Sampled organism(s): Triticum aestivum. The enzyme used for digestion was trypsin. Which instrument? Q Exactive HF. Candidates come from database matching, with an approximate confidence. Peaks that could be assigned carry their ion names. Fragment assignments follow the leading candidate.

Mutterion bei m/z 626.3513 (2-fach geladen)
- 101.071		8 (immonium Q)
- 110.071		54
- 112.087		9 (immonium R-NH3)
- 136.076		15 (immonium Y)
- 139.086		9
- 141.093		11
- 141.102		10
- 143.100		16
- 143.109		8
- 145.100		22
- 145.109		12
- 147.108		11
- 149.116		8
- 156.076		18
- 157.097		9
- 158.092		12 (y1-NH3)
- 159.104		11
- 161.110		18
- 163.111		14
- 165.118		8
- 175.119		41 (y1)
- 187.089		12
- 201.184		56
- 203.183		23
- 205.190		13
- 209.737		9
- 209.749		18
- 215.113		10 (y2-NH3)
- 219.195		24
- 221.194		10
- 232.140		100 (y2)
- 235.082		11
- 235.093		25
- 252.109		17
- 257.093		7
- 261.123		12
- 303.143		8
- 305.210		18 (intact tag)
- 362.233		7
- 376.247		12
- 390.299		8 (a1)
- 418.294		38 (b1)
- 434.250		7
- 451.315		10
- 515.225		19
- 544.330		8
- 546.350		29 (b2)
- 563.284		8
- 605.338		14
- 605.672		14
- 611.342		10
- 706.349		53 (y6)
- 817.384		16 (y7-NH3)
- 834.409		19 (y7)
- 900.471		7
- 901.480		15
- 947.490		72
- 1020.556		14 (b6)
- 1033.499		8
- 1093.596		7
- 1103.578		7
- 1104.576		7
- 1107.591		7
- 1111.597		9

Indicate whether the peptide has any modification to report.
Yes, report an iTRAQ 8-plex tag on the N-terminus.

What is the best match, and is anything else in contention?
[+304.2054]-LQPYVDGR (prob. 0.95)

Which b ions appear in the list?
b1, b2 and b6.